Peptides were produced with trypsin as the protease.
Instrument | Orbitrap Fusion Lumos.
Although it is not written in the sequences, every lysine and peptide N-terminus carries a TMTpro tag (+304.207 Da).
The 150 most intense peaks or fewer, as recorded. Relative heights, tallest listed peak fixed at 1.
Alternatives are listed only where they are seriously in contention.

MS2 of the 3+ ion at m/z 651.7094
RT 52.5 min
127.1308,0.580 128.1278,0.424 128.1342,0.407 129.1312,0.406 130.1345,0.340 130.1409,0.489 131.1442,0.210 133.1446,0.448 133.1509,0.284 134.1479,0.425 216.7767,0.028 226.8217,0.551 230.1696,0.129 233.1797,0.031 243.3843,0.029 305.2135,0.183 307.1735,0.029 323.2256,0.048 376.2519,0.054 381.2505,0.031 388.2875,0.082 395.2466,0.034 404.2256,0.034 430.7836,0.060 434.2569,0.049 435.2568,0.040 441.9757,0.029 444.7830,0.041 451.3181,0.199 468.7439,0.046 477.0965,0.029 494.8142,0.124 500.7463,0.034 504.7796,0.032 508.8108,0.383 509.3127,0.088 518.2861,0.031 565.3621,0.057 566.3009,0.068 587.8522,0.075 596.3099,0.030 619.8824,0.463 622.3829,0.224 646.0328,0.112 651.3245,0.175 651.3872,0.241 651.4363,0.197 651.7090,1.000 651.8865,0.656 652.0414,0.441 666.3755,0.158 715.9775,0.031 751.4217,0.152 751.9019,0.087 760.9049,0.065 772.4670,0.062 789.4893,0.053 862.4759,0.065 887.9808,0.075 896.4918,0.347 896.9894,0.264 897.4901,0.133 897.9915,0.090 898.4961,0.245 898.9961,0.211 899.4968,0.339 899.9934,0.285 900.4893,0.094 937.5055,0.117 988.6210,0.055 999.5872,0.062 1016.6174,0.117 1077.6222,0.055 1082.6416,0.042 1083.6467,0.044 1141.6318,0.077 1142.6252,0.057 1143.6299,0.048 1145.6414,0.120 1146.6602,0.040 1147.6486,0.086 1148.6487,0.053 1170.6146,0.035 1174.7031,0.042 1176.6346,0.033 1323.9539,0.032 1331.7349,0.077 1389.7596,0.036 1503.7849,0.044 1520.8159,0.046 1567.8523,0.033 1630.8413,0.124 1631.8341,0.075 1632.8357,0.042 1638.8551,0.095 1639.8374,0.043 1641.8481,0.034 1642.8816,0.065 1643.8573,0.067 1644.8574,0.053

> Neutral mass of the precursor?
With 1.00728 as the proton mass, (m/z − 1.00728) × 3 = 1952.106 Da.

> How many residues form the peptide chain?
Residue count: 11.

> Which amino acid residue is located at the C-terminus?
It is lysine (K).

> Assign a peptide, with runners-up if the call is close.
RISQVQWEGNK (confidence 99%)

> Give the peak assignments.
451.3181  y1
565.3621  y2
622.3829  y3
751.4217  y4
937.5055  y5
789.4893  b4
395.2466  b4++
444.7830  b5++
1016.6174  b6
508.8108  b6++
1331.7349  b8
666.3755  b8++
751.9019  b10++
772.4670  b4-NH3
999.5872  b6-NH3
988.6210  a6
646.0328  precursor-NH3+++
651.7090  precursor+++
305.2135  intact tag
127.1308  tag reporter
128.1278  tag reporter
128.1342  tag reporter
129.1312  tag reporter
130.1345  tag reporter
130.1409  tag reporter
131.1442  tag reporter
133.1446  tag reporter
133.1509  tag reporter
134.1479  tag reporter
509.3127  b6++ isotope
652.0414  precursor+++ isotope

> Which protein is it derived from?
Bacterial surface antigen (Bd2495, Q6MKB1), residues 94 to 104.

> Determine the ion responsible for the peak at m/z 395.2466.
The annotation at m/z 395.2466 is b4++, which stands for the first 4 residues (RISQ), charge 2+.

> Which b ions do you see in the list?
b4, b5, b6, b8 and b10.

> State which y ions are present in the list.
y1, y2, y3, y4 and y5.